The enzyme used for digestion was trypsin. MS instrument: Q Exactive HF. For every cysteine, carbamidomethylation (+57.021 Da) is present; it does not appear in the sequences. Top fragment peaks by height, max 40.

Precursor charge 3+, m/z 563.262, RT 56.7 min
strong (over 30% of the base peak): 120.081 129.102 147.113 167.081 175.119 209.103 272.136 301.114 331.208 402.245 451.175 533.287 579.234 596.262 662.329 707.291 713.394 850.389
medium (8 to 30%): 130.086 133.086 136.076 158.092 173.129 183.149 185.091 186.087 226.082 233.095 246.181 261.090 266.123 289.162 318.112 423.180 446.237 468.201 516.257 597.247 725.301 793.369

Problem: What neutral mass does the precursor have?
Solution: Computed: 1686.764 Da. Method: (m/z − 1.00728) × 3.

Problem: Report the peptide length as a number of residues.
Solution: Number of residues: 14.

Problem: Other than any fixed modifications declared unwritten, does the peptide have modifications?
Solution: No.

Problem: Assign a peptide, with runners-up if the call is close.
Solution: EMAHQQIGMEMLNR [0.99]

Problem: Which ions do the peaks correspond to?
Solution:
158.092	y1-NH3
175.119	y1
209.103	AH internal
233.095	a2
261.090	b2
266.123	HQ internal
272.136	y2-NH3
289.162	y2
318.112	GME internal
402.245	y3
451.175	b4-H2O
468.201	MAHQ internal
516.257	y4-NH3
533.287	y4
579.234	b5-H2O
597.247	b5
662.329	y5
707.291	b6-H2O
725.301	b6
793.369	y6
850.389	y7

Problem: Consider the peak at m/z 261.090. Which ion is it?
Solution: At m/z 261.090: b2, corresponding to the first 2 residues (EM), charge 1+.

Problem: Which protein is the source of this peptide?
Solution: Translation initiation factor IF-3 (infC, B4ETK7, Proteus mirabilis), residues 134 to 147.

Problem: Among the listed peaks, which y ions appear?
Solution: y1, y2, y3, y4, y5, y6 and y7.